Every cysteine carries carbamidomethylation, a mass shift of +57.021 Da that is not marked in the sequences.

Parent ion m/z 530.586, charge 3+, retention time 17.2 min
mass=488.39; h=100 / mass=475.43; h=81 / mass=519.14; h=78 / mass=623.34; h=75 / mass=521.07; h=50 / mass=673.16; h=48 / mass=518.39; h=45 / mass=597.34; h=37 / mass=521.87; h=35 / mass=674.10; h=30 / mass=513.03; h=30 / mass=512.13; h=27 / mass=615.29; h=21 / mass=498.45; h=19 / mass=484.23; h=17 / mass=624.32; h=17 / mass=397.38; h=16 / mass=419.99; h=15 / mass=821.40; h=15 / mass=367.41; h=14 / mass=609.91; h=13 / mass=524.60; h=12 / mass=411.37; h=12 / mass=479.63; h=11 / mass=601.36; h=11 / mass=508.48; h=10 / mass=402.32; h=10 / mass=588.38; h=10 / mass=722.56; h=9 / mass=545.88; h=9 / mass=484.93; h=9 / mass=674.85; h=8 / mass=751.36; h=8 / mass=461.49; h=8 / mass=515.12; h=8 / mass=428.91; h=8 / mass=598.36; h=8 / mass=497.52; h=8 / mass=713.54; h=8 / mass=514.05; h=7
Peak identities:
ion	m/z
y3	397.38
b7-H2O^2	411.37
b8-H2O^2	475.43
b8^2	484.23
y8^2	488.39
y9^2	545.88
b10^2	597.34
y10^2	609.91
b5	615.29
y5	623.34
y5 isotope	624.32
b12-H2O^2	713.54
y6	751.36
Hits:
- ELEKDSHQPEYSK 99%
Modified residues: none
Formula: C68H104N18O26
Calculated mass: 1588.7369 Da
Cleavages seen: 6 of 12
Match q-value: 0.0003

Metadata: Derived from Magallana gigas. Experimental condition: material: gill mitochondria; extract: phosphoprotein-enriched mitochondrial proteins. Protease: trypsin. Fragmentation mode: CID. Expect fragment mass errors of up to 0.5 m/z.